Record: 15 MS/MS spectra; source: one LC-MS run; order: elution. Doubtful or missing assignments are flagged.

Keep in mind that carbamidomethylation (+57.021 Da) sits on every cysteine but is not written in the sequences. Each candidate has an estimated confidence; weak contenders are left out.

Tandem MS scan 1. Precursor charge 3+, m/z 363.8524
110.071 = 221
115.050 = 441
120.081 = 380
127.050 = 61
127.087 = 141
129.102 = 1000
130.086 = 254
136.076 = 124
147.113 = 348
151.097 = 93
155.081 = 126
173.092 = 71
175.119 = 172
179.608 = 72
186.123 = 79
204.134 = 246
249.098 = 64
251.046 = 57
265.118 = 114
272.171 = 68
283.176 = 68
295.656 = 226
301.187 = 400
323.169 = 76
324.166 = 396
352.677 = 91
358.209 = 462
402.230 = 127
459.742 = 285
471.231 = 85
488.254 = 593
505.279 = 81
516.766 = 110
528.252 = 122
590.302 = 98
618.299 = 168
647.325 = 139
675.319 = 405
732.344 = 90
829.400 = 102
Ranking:
1. GGGDR[Dimethyl]GGFGPGK (confidence 90%)
Labelled peaks:
110.071 = 221 ?
115.050 = 441 b2
120.081 = 380 imm. F
127.050 = 61 ?
127.087 = 141 int GP-CO
129.102 = 1000 y1-H2O
130.086 = 254 y1-NH3
136.076 = 124 ?
147.113 = 348 y1
151.097 = 93 y3++
155.081 = 126 int GP
173.092 = 71 ?
175.119 = 172 ?
179.608 = 72 y4++
186.123 = 79 y2-H2O
204.134 = 246 y2
249.098 = 64 ?
251.046 = 57 ?
265.118 = 114 ?
272.171 = 68 ?
283.176 = 68 y3-H2O
295.656 = 226 ?
301.187 = 400 y3
323.169 = 76 ?
324.166 = 396 ?
352.677 = 91 ?
358.209 = 462 y4
402.230 = 127 y8++
459.742 = 285 y9++
471.231 = 85 b5
488.254 = 593 y10++
505.279 = 81 y5
516.766 = 110 y11++
528.252 = 122 b6
590.302 = 98 ?
618.299 = 168 ?
647.325 = 139 ?
675.319 = 405 ?
732.344 = 90 b8
829.400 = 102 ?

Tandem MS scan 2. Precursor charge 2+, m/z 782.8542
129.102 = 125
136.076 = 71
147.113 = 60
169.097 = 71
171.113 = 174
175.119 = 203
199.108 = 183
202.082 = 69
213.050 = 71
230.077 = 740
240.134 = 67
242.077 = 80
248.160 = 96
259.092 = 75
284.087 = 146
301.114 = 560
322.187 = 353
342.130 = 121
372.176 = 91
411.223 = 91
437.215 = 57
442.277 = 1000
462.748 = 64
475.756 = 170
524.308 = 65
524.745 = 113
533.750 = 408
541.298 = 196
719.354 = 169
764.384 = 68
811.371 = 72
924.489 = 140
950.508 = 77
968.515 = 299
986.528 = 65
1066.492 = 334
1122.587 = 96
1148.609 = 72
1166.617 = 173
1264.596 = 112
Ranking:
1. NDAPTPGTSTT[Phospho]PGLR (confidence 45%)
2. NDAPTPGTS[Phospho]TTPGLR (confidence 30%)
3. NDAPTPGTST[Phospho]TPGLR (confidence 10%)
These differ only in where the modification sits.
Labelled peaks for the first candidate:
129.102 = 125 ?
136.076 = 71 ?
147.113 = 60 ?
169.097 = 71 int AP
171.113 = 174 int GL
175.119 = 203 y1
199.108 = 183 int PT
202.082 = 69 a2
213.050 = 71 b2-NH3
230.077 = 740 b2
240.134 = 67 ?
242.077 = 80 ?
248.160 = 96 ?
259.092 = 75 ?
284.087 = 146 b3-NH3
301.114 = 560 b3
322.187 = 353 ?
342.130 = 121 ?
372.176 = 91 ?
411.223 = 91 ?
437.215 = 57 ?
442.277 = 1000 y4
462.748 = 64 ?
475.756 = 170 ?
524.308 = 65 ?
524.745 = 113 y10-H2O++
533.750 = 408 y10++
541.298 = 196 ?
719.354 = 169 ?
764.384 = 68 ?
811.371 = 72 y7
924.489 = 140 ?
950.508 = 77 ?
968.515 = 299 y10-H3PO4
986.528 = 65 ?
1066.492 = 334 y10
1122.587 = 96 ?
1148.609 = 72 ?
1166.617 = 173 y12-H3PO4
1264.596 = 112 y12

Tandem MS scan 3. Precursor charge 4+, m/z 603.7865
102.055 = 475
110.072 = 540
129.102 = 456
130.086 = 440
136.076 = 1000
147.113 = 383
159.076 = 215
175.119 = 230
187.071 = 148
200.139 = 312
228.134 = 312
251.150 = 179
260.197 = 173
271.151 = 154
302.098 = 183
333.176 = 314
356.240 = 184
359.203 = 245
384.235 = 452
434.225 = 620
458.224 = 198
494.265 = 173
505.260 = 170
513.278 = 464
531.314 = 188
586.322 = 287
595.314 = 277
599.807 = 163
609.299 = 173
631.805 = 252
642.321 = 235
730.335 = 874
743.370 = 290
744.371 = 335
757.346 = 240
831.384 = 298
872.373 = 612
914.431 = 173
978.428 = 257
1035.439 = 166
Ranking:
1. RNLEEDDYLHKDTGETSM[Oxidation]LK picked at isotope +2 (confidence 99%)
Labelled peaks:
102.055 = 475 imm. E
110.072 = 540 imm. H
129.102 = 456 y1-H2O
130.086 = 440 y1-NH3
136.076 = 1000 imm. Y
147.113 = 383 y1
159.076 = 215 int TG
175.119 = 230 ?
187.071 = 148 int GE
200.139 = 312 int NL-CO
228.134 = 312 int NL
251.150 = 179 int LH
260.197 = 173 y2
271.151 = 154 b2
302.098 = 183 ?
333.176 = 314 ?
356.240 = 184 a3
359.203 = 245 ?
384.235 = 452 b3
434.225 = 620 ?
458.224 = 198 ?
494.265 = 173 y4
505.260 = 170 ?
513.278 = 464 b4
531.314 = 188 y5-CH4SO
586.322 = 287 ?
595.314 = 277 y5
599.807 = 163 y11-CH4SO++
609.299 = 173 ?
631.805 = 252 y11++
642.321 = 235 b5
730.335 = 874 ?
743.370 = 290 ?
744.371 = 335 ?
757.346 = 240 b6
831.384 = 298 ?
872.373 = 612 b7
914.431 = 173 ?
978.428 = 257 ?
1035.439 = 166 b8

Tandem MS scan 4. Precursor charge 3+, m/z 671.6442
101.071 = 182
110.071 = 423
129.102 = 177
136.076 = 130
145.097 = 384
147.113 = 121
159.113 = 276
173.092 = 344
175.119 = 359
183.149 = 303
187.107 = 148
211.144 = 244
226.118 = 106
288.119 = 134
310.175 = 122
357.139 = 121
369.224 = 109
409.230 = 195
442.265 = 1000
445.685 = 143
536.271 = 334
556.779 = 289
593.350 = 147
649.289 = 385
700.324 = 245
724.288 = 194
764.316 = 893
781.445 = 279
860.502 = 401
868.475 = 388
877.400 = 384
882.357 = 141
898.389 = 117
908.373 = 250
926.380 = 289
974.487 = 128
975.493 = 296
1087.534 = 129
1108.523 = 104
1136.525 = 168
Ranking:
1. DRYSSDTTPLLN[Deamidated]GSSQDR (confidence 90%)
Labelled peaks:
101.071 = 182 imm. Q
110.071 = 423 ?
129.102 = 177 ?
136.076 = 130 imm. Y
145.097 = 384 ?
147.113 = 121 ?
159.113 = 276 ?
173.092 = 344 ?
175.119 = 359 y1
183.149 = 303 ?
187.107 = 148 ?
211.144 = 244 ?
226.118 = 106 ?
288.119 = 134 ?
310.175 = 122 ?
357.139 = 121 ?
369.224 = 109 ?
409.230 = 195 ?
442.265 = 1000 ?
445.685 = 143 ?
536.271 = 334 ?
556.779 = 289 ?
593.350 = 147 ?
649.289 = 385 y6
700.324 = 245 ?
724.288 = 194 b6
764.316 = 893 y7
781.445 = 279 ?
860.502 = 401 ?
868.475 = 388 ?
877.400 = 384 y8
882.357 = 141 ?
898.389 = 117 a8
908.373 = 250 b8-H2O
926.380 = 289 b8
974.487 = 128 ?
975.493 = 296 ?
1087.534 = 129 y10
1108.523 = 104 a10
1136.525 = 168 b10

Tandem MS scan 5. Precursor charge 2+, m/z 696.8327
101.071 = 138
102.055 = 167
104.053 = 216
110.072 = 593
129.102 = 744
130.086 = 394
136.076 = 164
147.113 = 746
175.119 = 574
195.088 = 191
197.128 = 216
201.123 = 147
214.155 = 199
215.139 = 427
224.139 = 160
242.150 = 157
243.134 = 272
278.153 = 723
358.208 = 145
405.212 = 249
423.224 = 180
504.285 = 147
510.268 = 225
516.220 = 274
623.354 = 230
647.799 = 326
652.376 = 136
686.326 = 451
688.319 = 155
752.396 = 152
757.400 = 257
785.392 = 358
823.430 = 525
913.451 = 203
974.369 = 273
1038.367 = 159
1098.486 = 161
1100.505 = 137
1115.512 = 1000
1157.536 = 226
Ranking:
1. RFD[Dehydrated]DAVVQSDMK (confidence 45%)
2. RFDD[Dehydrated]AVVQSDMK (confidence 45%)
These differ only in where the modification sits.
Labelled peaks for the first candidate:
101.071 = 138 imm. Q
102.055 = 167 ?
104.053 = 216 imm. M
110.072 = 593 ?
129.102 = 744 y1-H2O
130.086 = 394 y1-NH3
136.076 = 164 ?
147.113 = 746 y1
175.119 = 574 ?
195.088 = 191 ?
197.128 = 216 ?
201.123 = 147 ?
214.155 = 199 ?
215.139 = 427 ?
224.139 = 160 ?
242.150 = 157 ?
243.134 = 272 ?
278.153 = 723 y2
358.208 = 145 ?
405.212 = 249 ?
423.224 = 180 ?
504.285 = 147 ?
510.268 = 225 ?
516.220 = 274 b4
623.354 = 230 ?
647.799 = 326 ?
652.376 = 136 ?
686.326 = 451 b6
688.319 = 155 prec-NH3++
752.396 = 152 ?
757.400 = 257 a7
785.392 = 358 b7
823.430 = 525 ?
913.451 = 203 b8
974.369 = 273 ?
1038.367 = 159 ?
1098.486 = 161 b10-NH3
1100.505 = 137 ?
1115.512 = 1000 b10
1157.536 = 226 ?

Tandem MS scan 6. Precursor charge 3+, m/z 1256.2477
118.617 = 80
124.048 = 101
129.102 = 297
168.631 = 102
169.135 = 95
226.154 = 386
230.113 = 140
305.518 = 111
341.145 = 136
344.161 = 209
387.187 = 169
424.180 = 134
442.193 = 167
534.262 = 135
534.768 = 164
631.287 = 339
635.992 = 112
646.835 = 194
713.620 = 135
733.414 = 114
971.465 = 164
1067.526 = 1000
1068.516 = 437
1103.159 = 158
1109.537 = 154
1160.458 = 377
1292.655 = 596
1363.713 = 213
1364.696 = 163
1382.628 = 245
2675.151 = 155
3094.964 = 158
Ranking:
1. ETQTPVM[Oxidation]AQPKEDEEEDDDVVAPKPPIEPEEEK picked at isotope +2 (confidence 60%)
2. anything else (confidence 40%)
Labelled peaks:
118.617 = 80 ?
124.048 = 101 ?
129.102 = 297 y1-H2O
168.631 = 102 ?
169.135 = 95 ?
226.154 = 386 int PK
230.113 = 140 int TQ
305.518 = 111 ?
341.145 = 136 b3-H2O
344.161 = 209 int PVM[Oxidation]
387.187 = 169 y3-H2O
424.180 = 134 ?
442.193 = 167 b4-H2O
534.262 = 135 y9++
534.768 = 164 y9++ M+1
631.287 = 339 y5
635.992 = 112 ?
646.835 = 194 y11++
713.620 = 135 ?
733.414 = 114 ?
971.465 = 164 ?
1067.526 = 1000 y9
1068.516 = 437 ?
1103.159 = 158 ?
1109.537 = 154 ?
1160.458 = 377 ?
1292.655 = 596 y11
1363.713 = 213 y12
1364.696 = 163 ?
1382.628 = 245 ?
2675.151 = 155 ?
3094.964 = 158 ?

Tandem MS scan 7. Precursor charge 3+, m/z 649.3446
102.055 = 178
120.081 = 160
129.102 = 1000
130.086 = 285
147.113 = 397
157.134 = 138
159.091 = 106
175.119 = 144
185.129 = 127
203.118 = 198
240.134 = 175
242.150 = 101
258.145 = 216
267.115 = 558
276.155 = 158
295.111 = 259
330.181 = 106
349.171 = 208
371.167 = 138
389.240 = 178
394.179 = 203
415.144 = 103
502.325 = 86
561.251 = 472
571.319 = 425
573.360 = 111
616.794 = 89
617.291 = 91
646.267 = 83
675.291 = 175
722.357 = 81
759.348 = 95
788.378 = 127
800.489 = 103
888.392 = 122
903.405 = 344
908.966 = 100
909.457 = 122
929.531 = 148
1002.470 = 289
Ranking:
1. KSEDEGIEKENLAILEK picked at isotope +1 (confidence 99%)
Labelled peaks:
102.055 = 178 imm. E
120.081 = 160 ?
129.102 = 1000 y1-H2O
130.086 = 285 y1-NH3
147.113 = 397 y1
157.134 = 138 ?
159.091 = 106 ?
175.119 = 144 ?
185.129 = 127 ?
203.118 = 198 ?
240.134 = 175 ?
242.150 = 101 ?
258.145 = 216 y2-H2O
267.115 = 558 ?
276.155 = 158 y2
295.111 = 259 ?
330.181 = 106 ?
349.171 = 208 ?
371.167 = 138 ?
389.240 = 178 y3
394.179 = 203 ?
415.144 = 103 ?
502.325 = 86 y4
561.251 = 472 ?
571.319 = 425 ?
573.360 = 111 y5
616.794 = 89 ?
617.291 = 91 ?
646.267 = 83 b6
675.291 = 175 ?
722.357 = 81 b13++
759.348 = 95 b7
788.378 = 127 ?
800.489 = 103 y7
888.392 = 122 b8
903.405 = 344 ?
908.966 = 100 y16++
909.457 = 122 ?
929.531 = 148 y8
1002.470 = 289 ?

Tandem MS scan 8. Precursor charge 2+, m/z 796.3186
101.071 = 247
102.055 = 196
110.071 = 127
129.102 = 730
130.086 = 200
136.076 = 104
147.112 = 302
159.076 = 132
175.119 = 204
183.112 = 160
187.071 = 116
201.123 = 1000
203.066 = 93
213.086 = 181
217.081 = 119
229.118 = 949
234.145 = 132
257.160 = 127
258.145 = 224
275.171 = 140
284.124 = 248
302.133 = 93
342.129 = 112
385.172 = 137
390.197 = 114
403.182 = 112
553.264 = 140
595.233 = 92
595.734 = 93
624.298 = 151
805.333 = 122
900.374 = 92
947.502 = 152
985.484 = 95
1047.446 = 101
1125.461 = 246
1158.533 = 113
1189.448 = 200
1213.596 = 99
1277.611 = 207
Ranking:
1. N[Deamidated]SVTPDMM[Oxidation]EEMYK (confidence 30%)
2. N[Deamidated]SVTPDM[Oxidation]MEEMYK (confidence 30%)
3. N[Deamidated]SVTPDMMEEM[Oxidation]YK (confidence 10%)
4. anything else (confidence 30%)
These differ only in where the modification sits.
Labelled peaks for the first candidate:
101.071 = 247 ?
102.055 = 196 imm. E
110.071 = 127 ?
129.102 = 730 y1-H2O
130.086 = 200 y1-NH3
136.076 = 104 imm. Y
147.112 = 302 y1
159.076 = 132 ?
175.119 = 204 ?
183.112 = 160 ?
187.071 = 116 ?
201.123 = 1000 ?
203.066 = 93 b2
213.086 = 181 ?
217.081 = 119 ?
229.118 = 949 ?
234.145 = 132 ?
257.160 = 127 ?
258.145 = 224 ?
275.171 = 140 ?
284.124 = 248 b3-H2O
302.133 = 93 b3
342.129 = 112 ?
385.172 = 137 b4-H2O
390.197 = 114 ?
403.182 = 112 b4
553.264 = 140 ?
595.233 = 92 y9++
595.734 = 93 y9++ M+1
624.298 = 151 ?
805.333 = 122 ?
900.374 = 92 ?
947.502 = 152 ?
985.484 = 95 ?
1047.446 = 101 ?
1125.461 = 246 y9-CH4SO
1158.533 = 113 ?
1189.448 = 200 y9
1213.596 = 99 ?
1277.611 = 207 ?

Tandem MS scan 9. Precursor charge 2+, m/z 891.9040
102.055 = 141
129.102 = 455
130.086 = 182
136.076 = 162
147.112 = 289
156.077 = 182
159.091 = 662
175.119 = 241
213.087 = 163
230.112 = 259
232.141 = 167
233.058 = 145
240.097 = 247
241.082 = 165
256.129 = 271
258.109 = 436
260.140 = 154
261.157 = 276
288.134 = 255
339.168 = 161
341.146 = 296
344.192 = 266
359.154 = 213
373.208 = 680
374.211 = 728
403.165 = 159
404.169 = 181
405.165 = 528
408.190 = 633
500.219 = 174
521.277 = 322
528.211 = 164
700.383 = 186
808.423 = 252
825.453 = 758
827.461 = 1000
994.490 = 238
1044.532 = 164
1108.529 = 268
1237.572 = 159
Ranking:
1. QETWENGESSLIM[Oxidation]NK picked at isotope +1 (confidence 99%)
Labelled peaks:
102.055 = 141 imm. E
129.102 = 455 y1-H2O
130.086 = 182 y1-NH3
136.076 = 162 ?
147.112 = 289 y1
156.077 = 182 ?
159.091 = 662 imm. W
175.119 = 241 ?
213.087 = 163 ?
230.112 = 259 a2
232.141 = 167 ?
233.058 = 145 ?
240.097 = 247 b2-H2O
241.082 = 165 b2-NH3
256.129 = 271 ?
258.109 = 436 b2
260.140 = 154 int TW-CO
261.157 = 276 y2
288.134 = 255 int TW
339.168 = 161 ?
341.146 = 296 b3-H2O
344.192 = 266 y3-CH4SO
359.154 = 213 b3
373.208 = 680 ?
374.211 = 728 int LIM[Oxidation]
403.165 = 159 ?
404.169 = 181 ?
405.165 = 528 ?
408.190 = 633 y3
500.219 = 174 ?
521.277 = 322 y4
528.211 = 164 b4-NH3
700.383 = 186 ?
808.423 = 252 y7
825.453 = 758 ?
827.461 = 1000 ?
994.490 = 238 y9
1044.532 = 164 y10-CH4SO
1108.529 = 268 y10
1237.572 = 159 y11

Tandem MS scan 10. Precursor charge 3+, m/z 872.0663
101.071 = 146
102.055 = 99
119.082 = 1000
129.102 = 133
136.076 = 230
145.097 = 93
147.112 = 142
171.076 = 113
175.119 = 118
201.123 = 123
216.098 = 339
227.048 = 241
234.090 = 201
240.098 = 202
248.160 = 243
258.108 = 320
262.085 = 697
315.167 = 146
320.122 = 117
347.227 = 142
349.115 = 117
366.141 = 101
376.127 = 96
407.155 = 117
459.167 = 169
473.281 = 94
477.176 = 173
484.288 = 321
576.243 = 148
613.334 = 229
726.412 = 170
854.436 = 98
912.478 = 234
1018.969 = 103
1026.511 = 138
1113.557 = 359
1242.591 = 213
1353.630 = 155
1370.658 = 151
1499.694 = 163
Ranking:
1. TCSQVSSYSLEQESNGEIEHVTK picked at isotope +2 (confidence 99%)
Labelled peaks:
101.071 = 146 imm. Q
102.055 = 99 imm. E
119.082 = 1000 ?
129.102 = 133 y1-H2O
136.076 = 230 imm. Y
145.097 = 93 ?
147.112 = 142 y1
171.076 = 113 ?
175.119 = 118 ?
201.123 = 123 int SL
216.098 = 339 int SQ
227.048 = 241 ?
234.090 = 201 a2
240.098 = 202 int EQ-H2O
248.160 = 243 y2
258.108 = 320 int EQ
262.085 = 697 b2
315.167 = 146 int SQV
320.122 = 117 ?
347.227 = 142 y3
349.115 = 117 b3
366.141 = 101 ?
376.127 = 96 int CSQ
407.155 = 117 ?
459.167 = 169 b4-H2O
473.281 = 94 ?
477.176 = 173 b4
484.288 = 321 y4
576.243 = 148 b5
613.334 = 229 y5
726.412 = 170 y6
854.436 = 98 ?
912.478 = 234 y8
1018.969 = 103 y18++
1026.511 = 138 y9
1113.557 = 359 y10
1242.591 = 213 y11
1353.630 = 155 y12-NH3
1370.658 = 151 y12
1499.694 = 163 y13

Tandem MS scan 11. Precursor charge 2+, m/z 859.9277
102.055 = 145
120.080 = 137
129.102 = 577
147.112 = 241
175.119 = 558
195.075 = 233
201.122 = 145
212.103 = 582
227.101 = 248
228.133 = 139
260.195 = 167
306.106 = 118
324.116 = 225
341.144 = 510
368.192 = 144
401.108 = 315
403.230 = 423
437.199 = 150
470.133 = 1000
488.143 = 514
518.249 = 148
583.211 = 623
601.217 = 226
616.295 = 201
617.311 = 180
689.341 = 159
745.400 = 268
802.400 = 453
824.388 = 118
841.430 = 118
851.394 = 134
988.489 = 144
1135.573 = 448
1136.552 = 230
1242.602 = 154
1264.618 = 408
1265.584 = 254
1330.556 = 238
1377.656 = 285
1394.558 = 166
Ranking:
1. NPELEFQDKVDLDR picked at isotope +1 (confidence 99%)
Labelled peaks:
102.055 = 145 imm. E
120.080 = 137 imm. F
129.102 = 577 ?
147.112 = 241 ?
175.119 = 558 y1
195.075 = 233 b2-NH3
201.122 = 145 ?
212.103 = 582 b2
227.101 = 248 ?
228.133 = 139 ?
260.195 = 167 ?
306.106 = 118 ?
324.116 = 225 b3-NH3
341.144 = 510 b3
368.192 = 144 ?
401.108 = 315 ?
403.230 = 423 y3
437.199 = 150 b4-NH3
470.133 = 1000 ?
488.143 = 514 ?
518.249 = 148 y4
583.211 = 623 ?
601.217 = 226 ?
616.295 = 201 int PELEF
617.311 = 180 ?
689.341 = 159 ?
745.400 = 268 ?
802.400 = 453 y13++
824.388 = 118 ?
841.430 = 118 ?
851.394 = 134 ?
988.489 = 144 y8
1135.573 = 448 y9
1136.552 = 230 ?
1242.602 = 154 ?
1264.618 = 408 y10
1265.584 = 254 ?
1330.556 = 238 ?
1377.656 = 285 ?
1394.558 = 166 ?

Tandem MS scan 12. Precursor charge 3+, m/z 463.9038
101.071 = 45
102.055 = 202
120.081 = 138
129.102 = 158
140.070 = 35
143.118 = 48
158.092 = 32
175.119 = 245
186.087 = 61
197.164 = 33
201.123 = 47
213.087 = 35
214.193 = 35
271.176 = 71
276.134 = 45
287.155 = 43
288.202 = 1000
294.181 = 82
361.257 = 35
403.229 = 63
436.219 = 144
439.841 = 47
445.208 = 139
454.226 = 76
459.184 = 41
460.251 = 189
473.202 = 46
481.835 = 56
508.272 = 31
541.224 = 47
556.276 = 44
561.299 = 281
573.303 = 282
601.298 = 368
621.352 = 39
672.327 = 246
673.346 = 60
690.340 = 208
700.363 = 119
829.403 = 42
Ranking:
1. KLD[Dehydrated]DFVETGDIR (confidence 45%)
2. KLDD[Dehydrated]FVETGDIR (confidence 45%)
These differ only in where the modification sits.
Labelled peaks for the first candidate:
101.071 = 45 ?
102.055 = 202 imm. E
120.081 = 138 imm. F
129.102 = 158 ?
140.070 = 35 ?
143.118 = 48 ?
158.092 = 32 y1-NH3
175.119 = 245 y1
186.087 = 61 ?
197.164 = 33 ?
201.123 = 47 ?
213.087 = 35 ?
214.193 = 35 a2
271.176 = 71 y2-NH3
276.134 = 45 ?
287.155 = 43 ?
288.202 = 1000 y2
294.181 = 82 ?
361.257 = 35 ?
403.229 = 63 y3
436.219 = 144 b4-H2O
439.841 = 47 ?
445.208 = 139 ?
454.226 = 76 b4
459.184 = 41 int D[Dehydrated]DFV
460.251 = 189 y4
473.202 = 46 int LD[Dehydrated]DF
481.835 = 56 ?
508.272 = 31 ?
541.224 = 47 ?
556.276 = 44 ?
561.299 = 281 y5
573.303 = 282 a5
601.298 = 368 b5
621.352 = 39 ?
672.327 = 246 y6-H2O
673.346 = 60 ?
690.340 = 208 y6
700.363 = 119 b6
829.403 = 42 b7

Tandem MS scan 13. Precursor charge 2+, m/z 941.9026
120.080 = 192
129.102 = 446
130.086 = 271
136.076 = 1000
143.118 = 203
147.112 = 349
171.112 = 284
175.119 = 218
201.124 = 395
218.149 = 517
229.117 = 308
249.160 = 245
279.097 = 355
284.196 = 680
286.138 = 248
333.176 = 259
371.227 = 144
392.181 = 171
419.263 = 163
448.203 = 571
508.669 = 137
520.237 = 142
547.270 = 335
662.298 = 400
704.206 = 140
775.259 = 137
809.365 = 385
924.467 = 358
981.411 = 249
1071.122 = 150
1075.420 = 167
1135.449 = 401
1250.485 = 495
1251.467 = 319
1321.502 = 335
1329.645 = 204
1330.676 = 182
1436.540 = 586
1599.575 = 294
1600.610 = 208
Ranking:
1. LGIYDADGD[Dehydrated]GDFDVDDAK (confidence 85%)
2. anything else (confidence 15%)
Labelled peaks:
120.080 = 192 imm. F
129.102 = 446 y1-H2O
130.086 = 271 y1-NH3
136.076 = 1000 imm. Y
143.118 = 203 a2
147.112 = 349 y1
171.112 = 284 b2
175.119 = 218 ?
201.124 = 395 y2-NH3
218.149 = 517 y2
229.117 = 308 ?
249.160 = 245 ?
279.097 = 355 int YD
284.196 = 680 b3
286.138 = 248 ?
333.176 = 259 y3
371.227 = 144 ?
392.181 = 171 int IYD
419.263 = 163 ?
448.203 = 571 y4
508.669 = 137 ?
520.237 = 142 ?
547.270 = 335 y5
662.298 = 400 y6
704.206 = 140 ?
775.259 = 137 ?
809.365 = 385 y7
924.467 = 358 ?
981.411 = 249 y9
1071.122 = 150 ?
1075.420 = 167 ?
1135.449 = 401 y11
1250.485 = 495 y12
1251.467 = 319 ?
1321.502 = 335 y13
1329.645 = 204 ?
1330.676 = 182 ?
1436.540 = 586 y14
1599.575 = 294 ?
1600.610 = 208 ?

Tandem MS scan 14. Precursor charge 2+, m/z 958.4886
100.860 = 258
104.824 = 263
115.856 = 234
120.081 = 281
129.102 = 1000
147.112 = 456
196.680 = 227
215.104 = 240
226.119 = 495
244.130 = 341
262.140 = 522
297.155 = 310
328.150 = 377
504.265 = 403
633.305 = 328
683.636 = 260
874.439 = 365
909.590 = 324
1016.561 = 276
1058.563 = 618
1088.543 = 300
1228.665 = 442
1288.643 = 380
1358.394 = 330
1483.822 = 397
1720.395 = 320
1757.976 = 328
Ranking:
1. DKANEEGLALLQEEIDK picked at isotope +1 (confidence 98%)
Labelled peaks:
100.860 = 258 ?
104.824 = 263 ?
115.856 = 234 ?
120.081 = 281 ?
129.102 = 1000 y1-H2O
147.112 = 456 y1
196.680 = 227 ?
215.104 = 240 ?
226.119 = 495 b2-H2O
244.130 = 341 b2
262.140 = 522 y2
297.155 = 310 b3-H2O
328.150 = 377 ?
504.265 = 403 y4
633.305 = 328 y5
683.636 = 260 ?
874.439 = 365 y7
909.590 = 324 ?
1016.561 = 276 ?
1058.563 = 618 y9
1088.543 = 300 ?
1228.665 = 442 y11
1288.643 = 380 ?
1358.394 = 330 ?
1483.822 = 397 ?
1720.395 = 320 ?
1757.976 = 328 ?

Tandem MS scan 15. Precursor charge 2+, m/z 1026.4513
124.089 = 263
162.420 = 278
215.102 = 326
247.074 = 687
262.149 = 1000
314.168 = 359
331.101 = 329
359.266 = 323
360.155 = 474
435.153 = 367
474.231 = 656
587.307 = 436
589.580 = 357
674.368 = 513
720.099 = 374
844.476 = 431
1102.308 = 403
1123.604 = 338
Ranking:
1. DMLMEGTEEVEAELPDSR picked at isotope +1 (confidence 90%)
Labelled peaks:
124.089 = 263 ?
162.420 = 278 ?
215.102 = 326 ?
247.074 = 687 b2
262.149 = 1000 y2
314.168 = 359 int AEL
331.101 = 329 ?
359.266 = 323 ?
360.155 = 474 b3
435.153 = 367 ?
474.231 = 656 y4
587.307 = 436 y5
589.580 = 357 ?
674.368 = 513 ?
720.099 = 374 ?
844.476 = 431 ?
1102.308 = 403 ?
1123.604 = 338 ?

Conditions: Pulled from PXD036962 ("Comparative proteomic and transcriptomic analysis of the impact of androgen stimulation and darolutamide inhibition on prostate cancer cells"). Biological source: Homo sapiens. Protease used: trypsin. Fragmentation by HCD; spectra measured on Q Exactive Plus.